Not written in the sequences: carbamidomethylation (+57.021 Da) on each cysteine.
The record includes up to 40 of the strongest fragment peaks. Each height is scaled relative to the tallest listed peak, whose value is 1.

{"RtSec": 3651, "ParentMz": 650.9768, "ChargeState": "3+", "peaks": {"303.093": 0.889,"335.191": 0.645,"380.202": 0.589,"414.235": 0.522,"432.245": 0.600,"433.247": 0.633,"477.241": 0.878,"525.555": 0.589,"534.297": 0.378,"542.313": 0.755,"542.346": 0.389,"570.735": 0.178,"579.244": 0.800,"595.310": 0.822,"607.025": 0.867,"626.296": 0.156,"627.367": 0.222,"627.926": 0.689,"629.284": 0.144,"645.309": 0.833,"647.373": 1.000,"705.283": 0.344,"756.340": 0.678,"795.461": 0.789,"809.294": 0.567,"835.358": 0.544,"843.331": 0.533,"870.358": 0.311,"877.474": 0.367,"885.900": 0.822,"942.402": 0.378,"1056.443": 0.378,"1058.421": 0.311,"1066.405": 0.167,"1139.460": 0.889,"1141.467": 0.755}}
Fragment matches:
ion	m/z
y3	335.191
y4	432.245
y5	595.310
y7	870.358
y9	1056.443
y10++	579.244
b4	534.297
b5	647.373
y4-H2O	414.235
y10-H2O	1139.460
y10-NH3++	570.735
b7-H2O	877.474
parent-NH3+++	645.309
Matches:
#1 KEYLLFTDADCYPTSK (0.99)
Modified residues: only the fixed ones
Monoisotopic mass: 1949.9081 Da
Precursor mass error: +0.3 ppm
Matched intensity: 38%
Protein match: Glycosyltransferase, catalytic subunit of cellulose synthase and poly-beta-1,6-N-acetylglucosamine synthase (SAMN05444388_103204, A0A1M7DM90)
Location: 125-140
Species: Flavobacterium johnsoniae
Observed mass: 1949.909 Da
Order taken from the database: K1-L4, D8-A9, D10-C11, T14-K16

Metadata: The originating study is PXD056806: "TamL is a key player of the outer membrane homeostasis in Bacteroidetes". Species sampled: Flavobacterium johnsoniae. The study asks what the TamA-like lipoprotein TamL does in the Bacteroidota Flavobacterium johnsoniae, using an IPTG-controlled TamL depletion strain. Cells were grown with IPTG (TamL expressed) or without it (TamL depleted), and outer membrane fractions and outer membrane vesicles were compared by label-free proteomics, with lipidomics and pull-downs as further analyses. The sample: medium: CYE medium. Proteolysis: trypsin. Instrument: timsTOF Pro.